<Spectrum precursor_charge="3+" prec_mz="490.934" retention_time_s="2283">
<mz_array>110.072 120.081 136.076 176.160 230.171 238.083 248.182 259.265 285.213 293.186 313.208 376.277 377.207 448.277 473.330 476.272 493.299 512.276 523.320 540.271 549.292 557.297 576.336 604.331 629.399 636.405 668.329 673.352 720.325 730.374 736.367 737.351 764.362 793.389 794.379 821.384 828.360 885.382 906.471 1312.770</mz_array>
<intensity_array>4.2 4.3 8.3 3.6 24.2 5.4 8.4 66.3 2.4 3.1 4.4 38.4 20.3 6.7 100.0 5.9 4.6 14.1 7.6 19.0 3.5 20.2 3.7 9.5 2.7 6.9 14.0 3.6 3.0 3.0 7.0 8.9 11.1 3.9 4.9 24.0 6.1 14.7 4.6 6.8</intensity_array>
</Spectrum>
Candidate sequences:
- (tmt)-M(ox)YQC(cam)GLPK(tmt): almost certain
Modifications: a TMT 6/10/11-plex tag on the N-terminus, oxidation on M1, carbamidomethylation on C4 and a TMT 6/10/11-plex tag on K8; Molecular formula: C59[13C]8H109N13[15N]2O17S2; Share of listed intensity explained: 60%; Bonds covered: 7 of 7; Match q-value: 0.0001; Order not fixed by the main ion series: none
Annotation: imm(Y) (136.076), cleaved tag (230.171), y1 (376.277), b1 (377.207), y2 (473.330), b2-CH4SO (476.272), a2 (512.276), b2 (540.271), b3-CH4SO (604.331), b3 (668.329), b4-CH4SO (764.362), b5-CH4SO (821.384), b4 (828.360), b5 (885.382)

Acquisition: The sample analysed here came from Bacillus subtilis PY79. Sample details: strain: PY79; material: mature spores; extract: high pH reversed-phase peptide fraction; fraction: 4. For digestion, trypsin was used. Instrument used: Orbitrap Fusion.